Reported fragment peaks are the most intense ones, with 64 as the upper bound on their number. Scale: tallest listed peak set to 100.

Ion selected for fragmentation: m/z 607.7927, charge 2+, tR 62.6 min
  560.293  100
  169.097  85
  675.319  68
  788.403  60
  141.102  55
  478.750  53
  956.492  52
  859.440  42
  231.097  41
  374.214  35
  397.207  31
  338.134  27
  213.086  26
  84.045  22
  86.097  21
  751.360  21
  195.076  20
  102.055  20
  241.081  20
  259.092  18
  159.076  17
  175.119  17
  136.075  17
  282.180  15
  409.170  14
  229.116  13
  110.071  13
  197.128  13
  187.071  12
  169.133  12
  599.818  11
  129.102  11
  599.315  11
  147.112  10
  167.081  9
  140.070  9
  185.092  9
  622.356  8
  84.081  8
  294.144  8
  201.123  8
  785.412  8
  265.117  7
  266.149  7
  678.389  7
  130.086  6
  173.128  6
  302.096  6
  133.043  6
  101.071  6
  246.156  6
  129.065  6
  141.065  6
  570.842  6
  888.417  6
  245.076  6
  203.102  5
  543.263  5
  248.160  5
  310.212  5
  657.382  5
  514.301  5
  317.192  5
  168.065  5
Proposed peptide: EEPALDWGAAR
Confidence: high, 99%
Molecular formula: C53H79N15O18
Monoisotopic mass: 1213.5728 Da
Matched intensity: 70%
Backbone bonds with an ion: 9 of 10
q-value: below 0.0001
From protein: Eukaryotic translation initiation factor 4B (TIF3, P34167)
Organism: Saccharomyces cerevisiae
Explained peaks: 84.045 -> imm E-H2O | 86.097 -> imm L/I | 101.071 -> int GA-CO | 102.055 -> a1+ | 129.065 -> int GA | 141.102 -> int PA-CO | 169.097 -> int PA | 175.119 -> y1+ | 201.123 -> int LD-CO | 229.116 -> int LD | 231.097 -> a2+ | 241.081 -> b2-H2O+ | 246.156 -> y2+ | 259.092 -> b2+ | 282.180 -> int PAL | 317.192 -> y3+ | 338.134 -> b3-H2O+ | 374.214 -> y4+ | 397.207 -> int PALD | 409.170 -> b4-H2O+ | 478.750 -> y9++ | 560.293 -> y5+ | 675.319 -> y6+ | 788.403 -> y7+ | 859.440 -> y8+ | 956.492 -> y9+

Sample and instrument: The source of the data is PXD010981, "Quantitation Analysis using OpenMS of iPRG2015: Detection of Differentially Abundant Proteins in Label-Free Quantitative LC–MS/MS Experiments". The sample originates from Saccharomyces cerevisiae. Conditions of this sample: strain: S288c (ATCC 204508); material: tryptic digest of whole cells with spiked-in protein digests; spike-in mixture: sample 1. The protease here was trypsin. Instrument and fragmentation method: Q Exactive, HCD.